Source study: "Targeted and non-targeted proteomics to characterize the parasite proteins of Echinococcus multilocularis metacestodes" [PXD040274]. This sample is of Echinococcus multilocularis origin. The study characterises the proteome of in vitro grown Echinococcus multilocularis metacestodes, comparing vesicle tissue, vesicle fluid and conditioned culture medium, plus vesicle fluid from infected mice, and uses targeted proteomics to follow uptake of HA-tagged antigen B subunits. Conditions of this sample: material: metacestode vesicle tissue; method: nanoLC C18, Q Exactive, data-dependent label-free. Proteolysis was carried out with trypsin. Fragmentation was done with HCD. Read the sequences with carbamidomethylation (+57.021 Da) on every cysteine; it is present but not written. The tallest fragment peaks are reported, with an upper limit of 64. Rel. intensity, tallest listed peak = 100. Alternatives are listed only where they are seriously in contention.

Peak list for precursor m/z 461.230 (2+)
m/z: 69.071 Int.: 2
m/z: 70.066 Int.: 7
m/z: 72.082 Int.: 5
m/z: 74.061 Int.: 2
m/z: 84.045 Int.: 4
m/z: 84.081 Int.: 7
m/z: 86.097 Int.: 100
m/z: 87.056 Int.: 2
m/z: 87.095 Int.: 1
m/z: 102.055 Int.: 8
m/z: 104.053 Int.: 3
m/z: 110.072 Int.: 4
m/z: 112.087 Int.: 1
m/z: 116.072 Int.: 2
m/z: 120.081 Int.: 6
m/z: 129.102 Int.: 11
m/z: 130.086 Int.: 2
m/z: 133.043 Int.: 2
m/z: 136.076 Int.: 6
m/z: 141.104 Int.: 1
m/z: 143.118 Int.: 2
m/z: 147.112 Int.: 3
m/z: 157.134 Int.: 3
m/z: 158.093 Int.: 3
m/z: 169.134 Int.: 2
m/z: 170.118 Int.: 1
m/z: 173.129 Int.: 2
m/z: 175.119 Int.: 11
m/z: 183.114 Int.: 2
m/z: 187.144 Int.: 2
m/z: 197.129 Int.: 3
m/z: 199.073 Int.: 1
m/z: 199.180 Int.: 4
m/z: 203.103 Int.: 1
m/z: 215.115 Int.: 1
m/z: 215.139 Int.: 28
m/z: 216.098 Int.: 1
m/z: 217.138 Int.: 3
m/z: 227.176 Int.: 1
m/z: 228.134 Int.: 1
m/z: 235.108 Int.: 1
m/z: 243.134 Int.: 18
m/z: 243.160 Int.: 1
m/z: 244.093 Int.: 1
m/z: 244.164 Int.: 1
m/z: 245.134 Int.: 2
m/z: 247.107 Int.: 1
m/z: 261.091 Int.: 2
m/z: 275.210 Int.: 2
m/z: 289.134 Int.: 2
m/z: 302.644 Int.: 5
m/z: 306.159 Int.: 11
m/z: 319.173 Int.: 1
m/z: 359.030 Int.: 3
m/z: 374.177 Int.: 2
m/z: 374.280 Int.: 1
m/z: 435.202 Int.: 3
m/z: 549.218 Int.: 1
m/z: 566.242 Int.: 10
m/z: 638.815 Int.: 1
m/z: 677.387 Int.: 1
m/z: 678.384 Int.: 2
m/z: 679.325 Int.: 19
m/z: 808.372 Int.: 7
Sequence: IEIMEMR
Conf.: confident
Modifications: none
Molecular formula: C38H68N10O12S2
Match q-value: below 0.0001
Protein's organism: Echinococcus multilocularis
Observed mass: 920.445 Da
What each peak is: y_1 = 175.12, y_2 = 306.16, y_3 = 435.20, y_4 = 566.24, y_5 = 679.33, y_6 = 808.37, b_2 = 243.13, y_1-NH3 = 158.09, y_2-NH3 = 289.13, y_4-NH3 = 549.22, a_2 = 215.14, internal IM-CO = 217.14, internal IM = 245.13, internal ME = 261.09, internal EIM = 374.18, imm E-H2O = 84.05, imm L/I = 86.10, imm E = 102.06, imm M = 104.05, imm R-NH3 = 112.09